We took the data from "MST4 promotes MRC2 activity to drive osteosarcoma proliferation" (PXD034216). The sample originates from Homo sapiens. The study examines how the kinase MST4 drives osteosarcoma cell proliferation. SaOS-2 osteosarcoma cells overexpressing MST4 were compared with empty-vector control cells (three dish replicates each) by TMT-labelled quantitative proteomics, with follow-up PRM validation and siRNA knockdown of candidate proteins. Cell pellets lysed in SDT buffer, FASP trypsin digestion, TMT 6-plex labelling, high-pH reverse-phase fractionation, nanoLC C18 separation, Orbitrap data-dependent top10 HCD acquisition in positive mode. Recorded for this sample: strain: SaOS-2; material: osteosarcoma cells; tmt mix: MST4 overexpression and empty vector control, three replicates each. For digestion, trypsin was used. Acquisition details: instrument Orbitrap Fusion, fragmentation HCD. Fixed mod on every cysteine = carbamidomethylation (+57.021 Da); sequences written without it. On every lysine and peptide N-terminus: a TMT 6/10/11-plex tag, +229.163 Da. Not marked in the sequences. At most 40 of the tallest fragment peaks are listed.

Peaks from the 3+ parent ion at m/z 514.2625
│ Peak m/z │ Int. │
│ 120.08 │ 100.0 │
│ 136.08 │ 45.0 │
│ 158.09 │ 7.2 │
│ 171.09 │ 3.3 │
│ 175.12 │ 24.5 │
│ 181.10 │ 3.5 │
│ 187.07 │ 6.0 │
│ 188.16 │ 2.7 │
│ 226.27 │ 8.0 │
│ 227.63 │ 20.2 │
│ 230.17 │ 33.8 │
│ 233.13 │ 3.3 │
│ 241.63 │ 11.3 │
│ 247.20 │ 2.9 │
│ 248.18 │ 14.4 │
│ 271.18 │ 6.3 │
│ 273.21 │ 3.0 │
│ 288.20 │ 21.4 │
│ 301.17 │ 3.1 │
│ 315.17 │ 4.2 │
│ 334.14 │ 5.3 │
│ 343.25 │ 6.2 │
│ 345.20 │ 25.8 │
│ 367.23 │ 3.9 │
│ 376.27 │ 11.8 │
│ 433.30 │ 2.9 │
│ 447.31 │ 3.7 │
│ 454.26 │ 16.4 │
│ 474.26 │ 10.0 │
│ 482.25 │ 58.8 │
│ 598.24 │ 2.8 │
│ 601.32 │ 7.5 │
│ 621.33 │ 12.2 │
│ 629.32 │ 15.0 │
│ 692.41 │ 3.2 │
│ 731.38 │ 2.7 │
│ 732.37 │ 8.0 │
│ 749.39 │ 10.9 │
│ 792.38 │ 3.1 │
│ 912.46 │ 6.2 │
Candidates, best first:
#1 N[+0.9840]HFYQFGEIR, 0.99
Modifications: deamidation on N1; Molecular formula: C69[13C]4H102N17[15N]O19; Calculated mass: 1539.7673 Da; Error: -1.1 ppm; Matched intensity: 82%; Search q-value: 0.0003; Organism: Homo sapiens; Precursor neutral mass: 1539.766 Da
Peak assignments:
- imm. F, 120.08
- imm. Y, 136.08
- y(1)-NH3, 158.09
- y(1), 175.12
- int GE, 187.07
- cleaved tag, 230.17
- b(2)^2, 241.63
- y(2)-NH3, 271.18
- y(2), 288.20
- b(3)^2, 315.17
- int FGE, 334.14
- b(1), 345.20
- a(2), 454.26
- y(4), 474.26
- b(2), 482.25
- a(3), 601.32
- y(5), 621.33
- b(3), 629.32
- y(6)-H2O, 731.38
- y(6)-NH3, 732.37
- y(6), 749.39
- b(4), 792.38
- y(7), 912.46